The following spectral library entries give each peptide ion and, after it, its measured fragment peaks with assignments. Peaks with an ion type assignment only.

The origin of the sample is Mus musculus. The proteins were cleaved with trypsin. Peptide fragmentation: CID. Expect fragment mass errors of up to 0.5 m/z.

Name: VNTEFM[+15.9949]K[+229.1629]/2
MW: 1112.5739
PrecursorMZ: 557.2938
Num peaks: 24
214.17 4 b2
297.18 2 b3-H2O
315.25 4 b3
376.32 15 y1
377.34 2 y1 isotope
426.30 7 b4-H2O
441.98 8 y5-H2O²⁺
444.29 9 b4
445.34 2 b4 isotope
450.91 30 y5²⁺
507.80 5 y6²⁺
523.25 28 y2
524.32 4 y2 isotope
548.71 100 prec-H2O²⁺
573.34 4 b5-H2O
591.36 5 b5
670.49 30 y3
671.47 7 y3 isotope
720.39 2 b6-H2O
738.31 4 b6
799.48 8 y4
800.47 2 y4 isotope
900.57 10 y5
901.56 3 y5 isotope
ID confidence: 0.99

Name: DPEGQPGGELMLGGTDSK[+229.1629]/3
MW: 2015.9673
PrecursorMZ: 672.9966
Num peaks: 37
342.12 4 b3
376.34 25 y1
397.36 6 y6²⁺
463.32 33 y2
464.29 4 y2 isotope
490.93 4 b10²⁺
527.29 64 b5
528.26 12 b5 isotope
556.27 13 b11²⁺
576.04 9 y9²⁺
578.37 23 y3
613.06 36 b12²⁺
641.47 28 b13²⁺
659.94 6 y11-H2O²⁺
661.15 100 b14-H2O²⁺
688.45 5 y12-H2O²⁺
711.54 5 b15-H2O²⁺
718.44 7 y5-H2O
720.62 37 b15²⁺
746.06 33 y13²⁺
768.90 9 b16-H2O²⁺
775.54 27 y6-H2O
778.00 25 b16²⁺
793.54 14 y6
794.52 5 y6 isotope
801.12 9 y14-H2O²⁺
812.52 8 b17-H2O²⁺
821.36 34 b17²⁺
867.46 8 b9
888.55 6 y7-H2O
980.44 11 b10
981.41 5 b10 isotope
1111.55 25 b11
1112.50 8 b11 isotope
1224.64 19 b12
1225.64 8 b12 isotope
1281.62 7 b13
ID confidence: 0.99

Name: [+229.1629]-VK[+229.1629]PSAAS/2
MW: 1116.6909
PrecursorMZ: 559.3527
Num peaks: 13
230.21 16 y3-H2O
301.30 5 a1
329.48 15 b1
432.28 8 y5
435.93 16 b4²⁺
471.44 62 b5²⁺
507.02 100 b6²⁺
550.52 37 prec-H2O²⁺
658.63 3 a2
686.55 19 b2
687.52 3 b2 isotope
789.54 21 y6
790.57 4 y6 isotope
ID confidence: 0.95

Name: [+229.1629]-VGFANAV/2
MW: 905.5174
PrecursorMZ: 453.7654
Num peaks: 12
189.18 4 y2
286.21 2 y3-NH3
329.31 2 b1
357.21 7 y4-NH3
445.09 100 prec-H2O²⁺
533.41 12 b3
534.34 3 b3 isotope
604.43 6 b4
718.43 24 b5
719.43 6 b5 isotope
789.52 22 b6
790.52 7 b6 isotope
ID confidence: 0.99